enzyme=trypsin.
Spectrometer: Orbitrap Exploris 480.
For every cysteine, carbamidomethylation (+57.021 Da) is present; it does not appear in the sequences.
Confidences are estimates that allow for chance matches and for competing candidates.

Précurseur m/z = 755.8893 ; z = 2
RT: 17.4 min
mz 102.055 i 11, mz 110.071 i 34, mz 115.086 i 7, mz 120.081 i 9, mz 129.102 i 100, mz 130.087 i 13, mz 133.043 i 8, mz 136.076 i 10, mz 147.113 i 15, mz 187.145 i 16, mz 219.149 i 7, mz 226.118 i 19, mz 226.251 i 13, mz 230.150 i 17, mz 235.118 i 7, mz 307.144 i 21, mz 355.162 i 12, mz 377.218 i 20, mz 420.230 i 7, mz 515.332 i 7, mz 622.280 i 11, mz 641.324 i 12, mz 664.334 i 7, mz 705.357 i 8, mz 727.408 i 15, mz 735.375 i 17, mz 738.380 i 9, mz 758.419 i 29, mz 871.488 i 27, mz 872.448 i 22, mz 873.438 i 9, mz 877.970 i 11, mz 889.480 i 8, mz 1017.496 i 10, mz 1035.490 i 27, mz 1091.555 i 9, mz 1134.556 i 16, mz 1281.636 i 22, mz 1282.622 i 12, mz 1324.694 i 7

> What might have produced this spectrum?
TKFVYHLSDLCK (very strong)

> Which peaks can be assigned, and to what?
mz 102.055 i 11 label ?, mz 110.071 i 34 label imm(H), mz 115.086 i 7 label ?, mz 120.081 i 9 label imm(F), mz 129.102 i 100 label y1-18, mz 130.087 i 13 label y1-17, mz 133.043 i 8 label imm(C(cam)), mz 136.076 i 10 label imm(Y), mz 147.113 i 15 label y1, mz 187.145 i 16 label ?, mz 219.149 i 7 label ?, mz 226.118 i 19 label ?, mz 226.251 i 13 label ?, mz 230.150 i 17 label b2, mz 235.118 i 7 label ?, mz 307.144 i 21 label y2, mz 355.162 i 12 label ?, mz 377.218 i 20 label b3, mz 420.230 i 7 label y3, mz 515.332 i 7 label ?, mz 622.280 i 11 label y5, mz 641.324 i 12 label y10^2, mz 664.334 i 7 label ?, mz 705.357 i 8 label y11^2, mz 727.408 i 15 label ?, mz 735.375 i 17 label y6, mz 738.380 i 9 label ?, mz 758.419 i 29 label ?, mz 871.488 i 27 label b7-18, mz 872.448 i 22 label ?, mz 873.438 i 9 label ?, mz 877.970 i 11 label ?, mz 889.480 i 8 label b7, mz 1017.496 i 10 label y8-18, mz 1035.490 i 27 label y8, mz 1091.555 i 9 label b9, mz 1134.556 i 16 label y9, mz 1281.636 i 22 label y10, mz 1282.622 i 12 label ?, mz 1324.694 i 7 label ?

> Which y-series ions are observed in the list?
y1, y2, y3, y5, y6, y8, y9, y10 and y11.

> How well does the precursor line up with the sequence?
From the calculated m/z, 755.8898, an error of -0.6 ppm follows.